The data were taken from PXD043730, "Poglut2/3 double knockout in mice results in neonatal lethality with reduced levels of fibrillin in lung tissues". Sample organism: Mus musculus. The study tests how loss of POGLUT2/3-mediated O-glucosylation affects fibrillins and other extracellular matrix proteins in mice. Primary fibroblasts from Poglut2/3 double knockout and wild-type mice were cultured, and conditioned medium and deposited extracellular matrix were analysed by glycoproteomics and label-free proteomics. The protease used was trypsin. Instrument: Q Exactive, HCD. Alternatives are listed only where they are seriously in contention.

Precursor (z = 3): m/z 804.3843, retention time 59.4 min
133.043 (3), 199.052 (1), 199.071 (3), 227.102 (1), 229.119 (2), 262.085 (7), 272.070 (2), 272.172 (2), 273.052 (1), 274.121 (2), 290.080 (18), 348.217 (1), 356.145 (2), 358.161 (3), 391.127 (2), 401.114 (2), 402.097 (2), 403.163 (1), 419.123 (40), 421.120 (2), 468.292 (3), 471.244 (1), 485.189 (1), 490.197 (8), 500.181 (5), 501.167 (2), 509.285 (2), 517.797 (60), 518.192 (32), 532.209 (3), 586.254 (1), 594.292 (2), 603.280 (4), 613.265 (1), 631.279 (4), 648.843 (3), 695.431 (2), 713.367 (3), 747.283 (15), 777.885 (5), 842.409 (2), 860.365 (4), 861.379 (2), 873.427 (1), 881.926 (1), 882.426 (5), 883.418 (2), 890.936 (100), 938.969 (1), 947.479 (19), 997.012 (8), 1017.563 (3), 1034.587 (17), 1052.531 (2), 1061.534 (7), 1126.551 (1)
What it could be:
1) C(+57.02)EEVIPEEEFDPQNARPVPR - confident, 99%
Share of listed intensity explained: 93%
Cleavages seen: 12 of 19
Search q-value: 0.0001
Source protein: Latent-transforming growth factor beta-binding protein 2 (Ltbp2, O08999)
Location: 212-231
Assigned peaks:
- 272.172: y2
- 468.292: y4
- 695.431: y6
- 348.217: y6^2
- 1034.587: y9
- 517.797: y9^2
- 648.843: y11^2
- 713.367: y12^2
- 777.885: y13^2
- 842.409: y14^2
- 890.936: y15^2
- 947.479: y16^2
- 997.012: y17^2
- 1061.534: y18^2
- 290.080: b2
- 419.123: b3
- 518.192: b4
- 631.279: b5
- 1017.563: y9-NH3
- 509.285: y9-NH3^2
- 881.926: y15-H2O^2
- 882.426: y15-NH3^2
- 938.969: y16-NH3^2
- 1052.531: y18-H2O^2
- 272.070: b2-H2O
- 401.114: b3-H2O
- 500.181: b4-H2O
- 613.265: b5-H2O
- 133.043: a1
- 262.085: a2
- 391.127: a3
- 490.197: a4
- 603.280: a5
- 227.102: int(PE)
- 229.119: int(EV)
- 356.145: int(PEE)
- 358.161: int(EEV)
- 471.244: int(EEVI)
- 485.189: int(PEEE)
- 747.283: int(PEEEFD)